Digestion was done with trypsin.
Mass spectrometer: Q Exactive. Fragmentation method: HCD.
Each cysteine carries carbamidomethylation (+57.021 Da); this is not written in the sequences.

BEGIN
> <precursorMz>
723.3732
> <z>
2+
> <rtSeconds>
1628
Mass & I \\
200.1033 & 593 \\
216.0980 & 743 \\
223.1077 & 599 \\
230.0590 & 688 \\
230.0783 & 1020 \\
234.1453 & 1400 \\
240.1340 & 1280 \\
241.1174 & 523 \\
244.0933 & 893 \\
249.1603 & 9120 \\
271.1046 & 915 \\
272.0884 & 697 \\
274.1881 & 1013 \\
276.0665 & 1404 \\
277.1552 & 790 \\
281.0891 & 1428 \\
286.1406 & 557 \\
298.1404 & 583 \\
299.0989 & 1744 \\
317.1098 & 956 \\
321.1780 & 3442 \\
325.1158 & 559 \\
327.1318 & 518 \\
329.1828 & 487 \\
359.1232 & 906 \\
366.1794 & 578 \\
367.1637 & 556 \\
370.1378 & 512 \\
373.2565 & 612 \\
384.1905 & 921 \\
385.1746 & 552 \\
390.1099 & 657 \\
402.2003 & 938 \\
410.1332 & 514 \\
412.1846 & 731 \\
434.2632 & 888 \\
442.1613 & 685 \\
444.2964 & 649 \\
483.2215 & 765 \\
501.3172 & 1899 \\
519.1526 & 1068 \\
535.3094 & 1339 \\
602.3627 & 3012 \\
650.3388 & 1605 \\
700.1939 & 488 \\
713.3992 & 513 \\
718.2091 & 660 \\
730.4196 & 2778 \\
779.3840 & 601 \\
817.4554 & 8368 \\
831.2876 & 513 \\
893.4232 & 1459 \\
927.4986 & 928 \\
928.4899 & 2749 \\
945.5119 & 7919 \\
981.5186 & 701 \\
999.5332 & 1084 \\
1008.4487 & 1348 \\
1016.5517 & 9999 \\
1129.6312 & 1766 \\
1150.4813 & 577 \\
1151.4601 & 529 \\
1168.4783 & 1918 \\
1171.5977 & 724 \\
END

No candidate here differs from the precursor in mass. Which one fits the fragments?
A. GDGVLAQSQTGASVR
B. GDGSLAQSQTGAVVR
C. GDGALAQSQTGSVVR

It is B, GDGSLAQSQTGAVVR.

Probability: 0.99
Peak annotations:
200.1033,int(AQ)
216.0980,int(QS)
230.0783,b3
274.1881,y2
299.0989,b4-18
317.1098,b4
329.1828,int(GSLA)
373.2565,y3
412.1846,b5-18
444.2964,y4
483.2215,b6-18
501.3172,y5
602.3627,y6
713.3992,y7-17
730.4196,y7
817.4554,y8
927.4986,y9-18
928.4899,y9-17
945.5119,y9
999.5332,y10-17
1016.5517,y10
1129.6312,y11